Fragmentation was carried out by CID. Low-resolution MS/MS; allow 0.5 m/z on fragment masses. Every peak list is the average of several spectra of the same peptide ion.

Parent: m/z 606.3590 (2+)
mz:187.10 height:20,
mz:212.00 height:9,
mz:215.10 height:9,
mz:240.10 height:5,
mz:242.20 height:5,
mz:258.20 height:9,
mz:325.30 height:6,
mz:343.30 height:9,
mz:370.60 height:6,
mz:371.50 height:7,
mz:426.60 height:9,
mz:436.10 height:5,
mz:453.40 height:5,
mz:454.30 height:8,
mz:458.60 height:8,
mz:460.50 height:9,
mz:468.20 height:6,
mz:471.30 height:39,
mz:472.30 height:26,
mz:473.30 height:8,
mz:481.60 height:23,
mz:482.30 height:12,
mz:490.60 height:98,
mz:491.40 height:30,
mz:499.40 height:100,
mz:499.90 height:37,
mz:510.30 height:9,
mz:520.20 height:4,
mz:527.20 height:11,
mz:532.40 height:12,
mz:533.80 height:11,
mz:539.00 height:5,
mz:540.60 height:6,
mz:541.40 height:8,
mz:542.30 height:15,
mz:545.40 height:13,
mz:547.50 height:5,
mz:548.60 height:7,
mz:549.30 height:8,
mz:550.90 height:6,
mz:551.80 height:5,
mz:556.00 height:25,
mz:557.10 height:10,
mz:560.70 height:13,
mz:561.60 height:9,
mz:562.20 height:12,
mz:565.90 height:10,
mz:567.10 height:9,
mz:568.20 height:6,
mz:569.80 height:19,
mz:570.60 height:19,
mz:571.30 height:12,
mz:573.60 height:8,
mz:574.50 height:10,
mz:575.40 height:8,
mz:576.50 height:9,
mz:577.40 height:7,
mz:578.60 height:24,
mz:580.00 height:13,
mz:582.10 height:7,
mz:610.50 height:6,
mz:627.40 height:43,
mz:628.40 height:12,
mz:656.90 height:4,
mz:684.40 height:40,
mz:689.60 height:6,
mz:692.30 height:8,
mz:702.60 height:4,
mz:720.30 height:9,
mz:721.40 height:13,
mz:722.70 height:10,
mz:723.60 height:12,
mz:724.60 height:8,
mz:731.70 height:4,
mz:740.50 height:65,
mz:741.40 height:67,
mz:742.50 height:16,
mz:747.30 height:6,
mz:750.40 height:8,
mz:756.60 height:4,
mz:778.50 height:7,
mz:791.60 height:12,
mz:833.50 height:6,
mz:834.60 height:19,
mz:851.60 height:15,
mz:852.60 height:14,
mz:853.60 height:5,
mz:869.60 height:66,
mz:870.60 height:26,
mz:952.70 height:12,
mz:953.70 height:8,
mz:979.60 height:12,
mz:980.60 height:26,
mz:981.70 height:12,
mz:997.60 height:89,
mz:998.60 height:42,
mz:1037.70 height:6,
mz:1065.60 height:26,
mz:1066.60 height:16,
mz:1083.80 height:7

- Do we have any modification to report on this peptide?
  None to report.

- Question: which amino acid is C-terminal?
  Lysine (K)

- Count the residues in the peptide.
  Peptide length = 10 residues.

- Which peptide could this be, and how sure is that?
  TIQEIRPNLK
Confidence: confident, 99%
Also possible: none

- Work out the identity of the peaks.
  187.10: a2+, 215.10: b2+, 242.20: y2-H2O+, 325.30: b3-H2O+, 343.30: b3+, 454.30: y4-NH3+ or b4-H2O+, 471.30: y4+, 472.30: b4+, 473.30: b4+ isotope, 499.40: y8++, 556.00: y9++, 627.40: y5+, 628.40: y5+ isotope, 740.50: y6+, 741.40: b6+, 742.50: b6+ isotope, 869.60: y7+, 870.60: y7+ isotope, 979.60: y8-H2O+, 980.60: y8-NH3+, 981.70: y8-NH3+ isotope, 997.60: y8+, 998.60: y8+ isotope, 1037.70: a9+, 1065.60: b9+, 1066.60: b9+ isotope

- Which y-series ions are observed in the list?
  y4, y5, y6, y7, y8 and y9.

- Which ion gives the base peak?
  You are looking at y8++ at m/z 499.40, which corresponds to the last 8 residues (QEIRPNLK), charge 2+.

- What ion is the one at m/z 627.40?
  Peak m/z 627.40 -> y5+: the last 5 residues (RPNLK), charge 1+.